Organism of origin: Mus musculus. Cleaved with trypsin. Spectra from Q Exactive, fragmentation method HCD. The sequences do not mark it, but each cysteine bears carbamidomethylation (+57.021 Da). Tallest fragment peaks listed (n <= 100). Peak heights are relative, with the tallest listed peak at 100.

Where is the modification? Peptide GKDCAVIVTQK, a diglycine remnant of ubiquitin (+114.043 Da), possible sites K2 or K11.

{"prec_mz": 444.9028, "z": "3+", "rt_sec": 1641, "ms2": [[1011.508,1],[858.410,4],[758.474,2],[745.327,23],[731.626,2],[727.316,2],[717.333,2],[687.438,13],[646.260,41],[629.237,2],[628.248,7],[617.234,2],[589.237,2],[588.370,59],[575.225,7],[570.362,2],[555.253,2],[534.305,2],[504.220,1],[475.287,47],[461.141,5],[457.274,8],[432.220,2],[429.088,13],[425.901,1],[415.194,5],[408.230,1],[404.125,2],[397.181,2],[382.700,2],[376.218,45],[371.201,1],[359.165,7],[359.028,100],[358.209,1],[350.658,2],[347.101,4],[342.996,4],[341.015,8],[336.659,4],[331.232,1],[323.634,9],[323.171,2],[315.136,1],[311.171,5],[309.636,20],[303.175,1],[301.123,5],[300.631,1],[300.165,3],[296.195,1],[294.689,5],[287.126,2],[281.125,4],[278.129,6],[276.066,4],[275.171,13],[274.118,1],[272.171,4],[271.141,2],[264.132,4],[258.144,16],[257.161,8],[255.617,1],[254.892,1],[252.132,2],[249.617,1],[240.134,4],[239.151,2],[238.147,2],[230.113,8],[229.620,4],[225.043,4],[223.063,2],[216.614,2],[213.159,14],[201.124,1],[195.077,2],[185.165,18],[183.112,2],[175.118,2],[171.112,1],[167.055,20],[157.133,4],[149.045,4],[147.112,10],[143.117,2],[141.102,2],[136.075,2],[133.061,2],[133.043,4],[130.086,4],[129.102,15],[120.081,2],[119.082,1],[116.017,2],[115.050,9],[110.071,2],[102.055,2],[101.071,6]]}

Modification site K2, peptide GK[+114.0429]DCAVIVTQK. Checked against y3 at 376.218, y4 at 475.287 and y5 at 588.370: K2 fits, no fit for K11.

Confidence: 99%
Assignments:
imm Q 101.07
y1-H2O 129.10
y1-NH3 130.09
imm C(cam) 133.04
internal AV-CO 143.12
y1 147.11
internal AV 171.11
internal VT-H2O 183.11
internal VI-CO 185.17
internal VT 201.12
internal VI 213.16
internal TQ 230.11
y4^2 238.15
y2-H2O 257.16
y2-NH3 258.14
a2 272.17
y2 275.17
internal DC 276.07
y5^2 294.69
b2 300.17
b5^2 323.63
internal DCA 347.10
y3-H2O 358.21
y3 376.22
b3-H2O 397.18
b3 415.19
y4-H2O 457.27
y4 475.29
y5-H2O 570.36
b4 575.23
y5 588.37
internal K[+114.0429]DCA 589.24
b5-H2O 628.25
b5-NH3 629.24
b5 646.26
y6 687.44
a6 717.33
b6-H2O 727.32
b6 745.33
y7 758.47
b7 858.41